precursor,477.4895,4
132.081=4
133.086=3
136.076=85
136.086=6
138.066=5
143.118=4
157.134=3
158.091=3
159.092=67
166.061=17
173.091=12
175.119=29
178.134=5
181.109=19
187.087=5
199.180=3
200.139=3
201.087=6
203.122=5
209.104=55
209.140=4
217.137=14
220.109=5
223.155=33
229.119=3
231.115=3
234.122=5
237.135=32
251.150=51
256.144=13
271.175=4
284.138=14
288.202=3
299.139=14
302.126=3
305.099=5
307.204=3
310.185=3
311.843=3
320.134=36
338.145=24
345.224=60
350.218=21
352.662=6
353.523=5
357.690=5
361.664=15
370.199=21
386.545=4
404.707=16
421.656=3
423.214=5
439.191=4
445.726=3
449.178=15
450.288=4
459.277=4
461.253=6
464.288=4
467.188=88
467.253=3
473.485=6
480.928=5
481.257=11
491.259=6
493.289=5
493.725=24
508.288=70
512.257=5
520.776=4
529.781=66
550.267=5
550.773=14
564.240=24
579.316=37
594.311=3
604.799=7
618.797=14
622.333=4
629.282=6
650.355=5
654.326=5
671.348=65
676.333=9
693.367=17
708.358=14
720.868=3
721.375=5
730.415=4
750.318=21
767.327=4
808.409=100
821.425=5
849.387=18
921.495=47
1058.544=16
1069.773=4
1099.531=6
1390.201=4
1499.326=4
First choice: HAEEPWVHLHYYGLR [very strong, 99%]
Modified residues: none
Theoretical neutral mass: 1905.9275 Da
Error: +0.8 ppm
Matched intensity: 79%
Bond coverage: 13 of 14
Protein's organism: Homo sapiens
Fragment assignments: immonium Y 136.076, y1-NH3 158.091, immonium W 159.092, int AE-CO 173.091, y1 175.119, a2 181.109, int AE 201.087, b2 209.104, int VH-CO 209.140, int HL-CO 223.155, int VH 237.135, int HL 251.150, int PW-CO 256.144, y2-NH3 271.175, int PW 284.138, y2 288.202, b3-H2O 320.134, b3 338.145, y3 345.224, int VHL 350.218, y8 3+ 353.523, y9 3+ 386.545, y6 2+ 404.707, int WVH 423.214, a4 439.191, b4-H2O 449.178, y7 2+ 461.253, b4 467.188, y11 3+ 480.928, y4-NH3 491.259, b8 2+ 493.725, y4 508.288, y8 2+ 529.781, b9 2+ 550.267, b5 564.240, y9 2+ 579.316, b10 2+ 618.797, y5-NH3 654.326, y5 671.348, y11 2+ 720.868, y11 2+ iso1 721.375, b6 750.318, y6 808.409, b7 849.387, y7 921.495, y8 1058.544, b9 1099.531

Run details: In terms of species, the sample is from Homo sapiens. The sample: strain: LoVo. Digestion: trypsin. These are HCD spectra.